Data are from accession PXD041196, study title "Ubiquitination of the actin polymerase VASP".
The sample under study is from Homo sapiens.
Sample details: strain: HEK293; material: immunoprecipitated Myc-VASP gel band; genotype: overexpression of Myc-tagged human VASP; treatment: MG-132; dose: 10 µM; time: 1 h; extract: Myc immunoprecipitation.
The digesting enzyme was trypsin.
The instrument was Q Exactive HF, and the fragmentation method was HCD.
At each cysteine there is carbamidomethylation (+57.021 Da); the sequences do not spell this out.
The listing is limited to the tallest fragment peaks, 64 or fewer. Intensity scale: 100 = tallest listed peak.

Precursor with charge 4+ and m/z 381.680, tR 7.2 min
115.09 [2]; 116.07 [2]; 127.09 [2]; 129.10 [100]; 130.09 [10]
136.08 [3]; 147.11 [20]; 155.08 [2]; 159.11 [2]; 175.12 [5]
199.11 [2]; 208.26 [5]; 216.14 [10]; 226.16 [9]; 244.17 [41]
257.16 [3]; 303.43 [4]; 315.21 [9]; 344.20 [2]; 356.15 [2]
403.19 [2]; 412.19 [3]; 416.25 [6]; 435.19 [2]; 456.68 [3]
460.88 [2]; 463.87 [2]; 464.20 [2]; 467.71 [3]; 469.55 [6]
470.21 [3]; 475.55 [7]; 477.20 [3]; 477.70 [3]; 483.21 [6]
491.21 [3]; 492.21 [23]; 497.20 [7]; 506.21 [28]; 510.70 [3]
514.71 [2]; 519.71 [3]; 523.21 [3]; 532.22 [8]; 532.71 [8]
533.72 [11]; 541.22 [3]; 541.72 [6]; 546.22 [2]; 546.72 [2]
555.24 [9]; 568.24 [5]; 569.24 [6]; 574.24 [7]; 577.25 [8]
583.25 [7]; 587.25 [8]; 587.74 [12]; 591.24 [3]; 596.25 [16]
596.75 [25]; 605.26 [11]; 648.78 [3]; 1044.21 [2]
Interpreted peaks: y1 (147.11); y2 (244.17); y4 (416.25); y5++ (257.16); y11++ (541.22); y14+++ (475.55); b3 (315.21); b9++ (477.70); b10++ (506.21); b12++ (605.26); y1-H2O (129.10); y1-NH3 (130.09); y2-H2O (226.16); y11-NH3++ (532.71); b10-H2O++ (497.20); b11-NH3++ (546.22); b12-H2O++ (596.25); b12-NH3++ (596.75); a2 (159.11); int SKQ (344.20)
Ranked matches:
1) VSKQEEASGGPTAPK + a calcium ion in place of two protons (+37.947 Da) (site open): strong
Protein's organism: Homo sapiens